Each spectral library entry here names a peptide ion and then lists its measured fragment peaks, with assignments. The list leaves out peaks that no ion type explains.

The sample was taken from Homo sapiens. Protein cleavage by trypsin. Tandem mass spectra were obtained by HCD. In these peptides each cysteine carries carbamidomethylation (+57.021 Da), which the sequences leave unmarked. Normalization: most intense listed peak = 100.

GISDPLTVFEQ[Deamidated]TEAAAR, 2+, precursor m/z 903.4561
183.1490 [6] internal PL-CO
197.1288 [2] internal LT-H2O
201.1232 [7] internal IS
211.1438 [8] internal PL
213.0867 [6] internal DP
215.1389 [3] internal LT
240.1349 [2] b_3-H2O
246.1562 [2] y_2
258.1451 [2] b_3
294.1813 [8] internal PLT-H2O
300.1184 [3] internal SDP
312.1916 [7] internal PLT
317.1927 [2] y_3
326.1707 [6] internal DPL
373.1722 [3] b_4
388.2281 [6] y_4
411.2596 [2] internal PLTV
452.2119 [2] b_5-H2O
470.2245 [3] b_5
517.2751 [2] y_5
583.3132 [10] b_6
618.3186 [12] y_6
666.3404 [3] b_7-H2O
684.3509 [10] b_7
708.3682 [11] y_13-H2O++
717.3664 [28] y_13++
747.3674 [13] y_7
765.4111 [9] b_8-H2O
783.4191 [9] b_8
876.4062 [18] y_8
1023.4734 [100] y_9
1122.5414 [40] y_10
1205.5922 [7] y_11-H2O
1223.5885 [44] y_11
1336.6685 [11] y_12
1433.7234 [39] y_13
1548.7594 [3] y_14
1635.7953 [6] y_15
Estimated probability: 0.99

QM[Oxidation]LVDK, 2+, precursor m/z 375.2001
129.1033 [39] y_1-H2O
130.0876 [42] y_1-NH3
147.1141 [52] y_1
244.1306 [14] y_2-H2O
258.0932 [5] b_2-H2O
259.0768 [64] b_2-NH3
262.1419 [100] y_2
276.1033 [4] b_2
361.2121 [37] y_3
366.1945 [66] precursor-H2O++
371.1776 [6] b_3-H2O
372.1618 [27] b_3-NH3
470.2474 [18] b_4-H2O
474.2969 [75] y_4
585.2729 [24] b_5-H2O
621.3358 [5] y_5
Estimated probability: 0.99